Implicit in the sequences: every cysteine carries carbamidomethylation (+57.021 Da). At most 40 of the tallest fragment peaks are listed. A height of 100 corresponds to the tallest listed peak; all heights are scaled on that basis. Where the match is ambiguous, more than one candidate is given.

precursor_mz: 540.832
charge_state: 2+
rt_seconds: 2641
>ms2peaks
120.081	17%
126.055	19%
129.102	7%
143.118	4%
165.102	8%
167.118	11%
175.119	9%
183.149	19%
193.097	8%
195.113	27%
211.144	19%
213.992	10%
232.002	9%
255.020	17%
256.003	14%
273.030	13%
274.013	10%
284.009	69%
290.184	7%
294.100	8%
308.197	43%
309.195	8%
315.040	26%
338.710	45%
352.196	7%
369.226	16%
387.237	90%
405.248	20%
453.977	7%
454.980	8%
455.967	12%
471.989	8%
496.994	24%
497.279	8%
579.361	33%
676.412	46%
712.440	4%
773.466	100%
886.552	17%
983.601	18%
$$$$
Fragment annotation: y1 at 175.119, y3 at 369.226, y5 at 579.361, y5++ at 290.184, y6 at 676.412, y6++ at 338.710, y7 at 773.466, y7++ at 387.237, y8 at 886.552, y9 at 983.601, b2 at 195.113, b3 at 308.197, b4 at 405.248, b7 at 712.440, y3-NH3 at 352.196, a2 at 167.118, PL-CO internal at 183.149, PL internal at 211.144
Candidate: PPLPPPLPPR (confidence 0.99)
Modified residues: none | Monoisotopic mass: 1079.6492 Da | Bonds covered: 7 of 9 | Protein: Probable E3 ubiquitin-protein ligase DTX3 (DTX3, Q8N9I9) | Location: 143-152 | Observed mass: 1079.649 Da | Order not fixed by the main ion series: P6-L7

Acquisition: The material is from Homo sapiens. Ions fragmented via HCD.